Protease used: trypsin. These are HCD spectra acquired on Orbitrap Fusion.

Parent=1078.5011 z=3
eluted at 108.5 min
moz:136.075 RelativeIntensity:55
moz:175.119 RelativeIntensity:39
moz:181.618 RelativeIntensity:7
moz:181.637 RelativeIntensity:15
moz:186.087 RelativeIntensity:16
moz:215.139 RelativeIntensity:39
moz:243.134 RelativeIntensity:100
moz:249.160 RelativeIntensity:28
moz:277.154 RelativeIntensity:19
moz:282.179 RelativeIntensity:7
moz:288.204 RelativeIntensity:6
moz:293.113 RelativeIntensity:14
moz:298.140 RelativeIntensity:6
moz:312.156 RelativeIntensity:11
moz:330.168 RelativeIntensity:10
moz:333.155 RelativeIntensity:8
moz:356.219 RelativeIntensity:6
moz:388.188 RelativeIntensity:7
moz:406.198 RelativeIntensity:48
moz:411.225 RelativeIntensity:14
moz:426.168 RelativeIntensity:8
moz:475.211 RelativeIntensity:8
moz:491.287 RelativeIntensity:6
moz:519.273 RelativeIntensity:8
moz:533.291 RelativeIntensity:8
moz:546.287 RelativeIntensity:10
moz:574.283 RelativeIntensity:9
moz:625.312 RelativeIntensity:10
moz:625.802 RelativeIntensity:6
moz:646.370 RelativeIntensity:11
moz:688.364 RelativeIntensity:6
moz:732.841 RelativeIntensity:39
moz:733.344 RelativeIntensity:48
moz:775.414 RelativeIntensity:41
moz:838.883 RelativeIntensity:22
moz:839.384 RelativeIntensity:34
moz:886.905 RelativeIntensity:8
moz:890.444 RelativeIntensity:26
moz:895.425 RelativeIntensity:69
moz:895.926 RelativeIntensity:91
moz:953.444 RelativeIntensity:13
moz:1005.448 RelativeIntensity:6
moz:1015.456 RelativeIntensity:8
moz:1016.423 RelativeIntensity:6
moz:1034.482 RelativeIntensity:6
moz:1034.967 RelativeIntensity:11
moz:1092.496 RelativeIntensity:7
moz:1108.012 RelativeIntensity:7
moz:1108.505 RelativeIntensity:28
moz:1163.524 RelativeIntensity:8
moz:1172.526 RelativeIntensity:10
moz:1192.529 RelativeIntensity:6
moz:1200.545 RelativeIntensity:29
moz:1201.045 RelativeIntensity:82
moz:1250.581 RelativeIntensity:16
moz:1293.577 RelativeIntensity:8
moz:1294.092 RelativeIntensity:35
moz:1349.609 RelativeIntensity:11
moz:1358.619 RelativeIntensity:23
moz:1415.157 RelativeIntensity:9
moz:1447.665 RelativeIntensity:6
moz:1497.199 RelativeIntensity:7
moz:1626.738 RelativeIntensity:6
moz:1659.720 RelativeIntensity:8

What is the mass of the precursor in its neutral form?
Take the m/z, subtract 1.00728, multiply what remains by 3, and you get 3232.481 Da.

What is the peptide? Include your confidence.
LEYLESVGQFYDLPDSERSDDEINMLR
Probability: 99%
Other possibilities: none

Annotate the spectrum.
175.119 y1 | 288.204 y2 | 533.291 y4 | 646.370 y5 | 775.414 y6 | 890.444 y7 | 1092.496 y9 | 732.841 y12++ | 838.883 y14++ | 895.425 y15++ | 1034.482 y17++ | 1108.012 y18++ | 1200.545 y20++ | 1293.577 y22++ | 243.134 b2 | 406.198 b3 | 1172.526 b20++ | 1447.665 y12-NH3 | 1659.720 y14-NH3 | 886.905 y15-NH3++ | 1349.609 y23-NH3++ | 388.188 b3-H2O | 1163.524 b20-H2O++ | 215.139 a2 | 186.087 internal GQ | 249.160 internal YL-CO | 277.154 internal YL | 293.113 internal EY | 312.156 internal LES-H2O | 330.168 internal LES | 333.155 internal GQF | 426.168 internal FYD | 136.075 immonium Y | 733.344 y12++ iso1 | 839.384 y14++ iso1 | 895.926 y15++ iso1

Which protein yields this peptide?
(thale cress) hypothetical protein (At2g30710, A0A178VNP5), residues 176 to 202.

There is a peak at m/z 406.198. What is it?
The signal at m/z 406.198 corresponds to b3, namely the first 3 residues (LEY), charge 1+.

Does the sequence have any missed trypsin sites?
Total missed: 1 (after R18).